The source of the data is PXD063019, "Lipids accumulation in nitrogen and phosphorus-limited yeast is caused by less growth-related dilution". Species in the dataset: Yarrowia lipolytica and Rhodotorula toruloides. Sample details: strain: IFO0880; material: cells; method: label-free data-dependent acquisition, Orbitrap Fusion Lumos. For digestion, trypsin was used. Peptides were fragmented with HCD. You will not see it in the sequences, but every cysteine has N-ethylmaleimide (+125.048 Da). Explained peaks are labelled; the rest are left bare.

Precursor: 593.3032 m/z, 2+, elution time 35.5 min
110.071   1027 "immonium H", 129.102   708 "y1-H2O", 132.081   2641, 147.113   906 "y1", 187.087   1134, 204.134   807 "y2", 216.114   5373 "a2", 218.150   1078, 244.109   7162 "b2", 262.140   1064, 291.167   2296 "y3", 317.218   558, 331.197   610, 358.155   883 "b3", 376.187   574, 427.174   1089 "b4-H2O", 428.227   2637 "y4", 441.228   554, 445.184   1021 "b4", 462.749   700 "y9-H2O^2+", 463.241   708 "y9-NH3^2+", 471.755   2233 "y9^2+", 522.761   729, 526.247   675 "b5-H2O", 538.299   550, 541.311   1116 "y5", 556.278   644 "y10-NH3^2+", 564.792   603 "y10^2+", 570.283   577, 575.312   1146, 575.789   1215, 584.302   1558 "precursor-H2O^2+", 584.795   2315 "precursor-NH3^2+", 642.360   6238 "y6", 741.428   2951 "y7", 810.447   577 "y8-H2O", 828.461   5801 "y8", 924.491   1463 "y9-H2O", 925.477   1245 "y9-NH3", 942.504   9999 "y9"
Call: GWNSVTLHSGK
Assignment confidence: very strong
Mods: none; Theoretical neutral mass: 1184.5938 Da; Error: -1.7 ppm; Explained intensity: 83%; Bond coverage: 10 of 10; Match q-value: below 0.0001; Peptide ends: one end was not made by the enzyme